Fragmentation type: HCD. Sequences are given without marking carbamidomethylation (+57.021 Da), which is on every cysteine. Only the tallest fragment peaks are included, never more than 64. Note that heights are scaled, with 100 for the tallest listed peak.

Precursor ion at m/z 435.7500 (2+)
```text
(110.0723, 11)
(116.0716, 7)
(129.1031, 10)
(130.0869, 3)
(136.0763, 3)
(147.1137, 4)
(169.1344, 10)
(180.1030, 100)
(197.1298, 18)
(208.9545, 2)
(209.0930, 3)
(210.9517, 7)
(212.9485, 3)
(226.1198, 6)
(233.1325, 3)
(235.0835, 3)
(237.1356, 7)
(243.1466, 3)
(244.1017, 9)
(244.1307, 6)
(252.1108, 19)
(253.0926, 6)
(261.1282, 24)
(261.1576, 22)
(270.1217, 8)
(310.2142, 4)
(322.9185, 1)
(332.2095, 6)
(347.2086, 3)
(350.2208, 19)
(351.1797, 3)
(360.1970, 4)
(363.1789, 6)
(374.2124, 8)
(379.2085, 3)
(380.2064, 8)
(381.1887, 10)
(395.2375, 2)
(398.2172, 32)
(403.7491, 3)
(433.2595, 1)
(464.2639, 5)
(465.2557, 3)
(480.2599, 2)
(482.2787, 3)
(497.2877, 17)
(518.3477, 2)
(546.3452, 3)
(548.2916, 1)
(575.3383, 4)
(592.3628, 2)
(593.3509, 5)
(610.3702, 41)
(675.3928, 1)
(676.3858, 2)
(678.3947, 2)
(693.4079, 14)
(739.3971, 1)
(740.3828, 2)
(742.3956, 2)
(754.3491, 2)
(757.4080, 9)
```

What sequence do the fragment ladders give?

For the precursor at m/z 435.7500 in charge state 2+, the neutral mass is 869.485 Da.

y series, C-terminal end first, starting from the mass of water plus a proton (19.018):
y1 147.1137: +128.0959 = K
y2 261.1576: +114.0439 = N
y3 398.2172: +137.0596 = H
y4 497.2877: +99.0705 = V
y5 610.3702: +113.0825 = L/I
y6 757.4080: +147.0378 = M(+15.99)
Between the last y ion and the whole peptide (MH+): 113.08 = L/I

The b series is read from the N-terminus and starts from a proton (1.007):
b2 261.1282: +260.1209 = a mass that would fit L/I + M(+15.99), or P + Y
b3 374.2124: +113.0842 = L/I

Match = LM(+15.99)LVHNK, mass (calc.) = 869.479 Da. Telling L from I takes more than these masses.

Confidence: confident, 99%
Fragment annotation: 110.07 (immonium H), 129.10 (y1-H2O), 130.09 (y1-NH3), 147.11 (y1), 197.13 (b2-CH4SO), 233.13 (a2), 243.15 (y2-H2O), 244.13 (y2-NH3), 261.13 (b2), 261.16 (y2), 310.21 (b3-CH4SO), 347.21 (y6-CH4SO^2+), 350.22 (int(LVH)), 351.18 (int(VHN)), 360.20 (int(M(+15.99)LV)), 374.21 (b3), 379.21 (y6^2+), 380.21 (y3-H2O), 381.19 (y3-NH3), 398.22 (y3), 403.75 (p-CH4SO^2+), 464.26 (int(LVHN)), 480.26 (y4-NH3), 497.29 (y4), 546.35 (b5-CH4SO), 610.37 (y5), 693.41 (y6-CH4SO), 740.38 (y6-NH3), 757.41 (y6)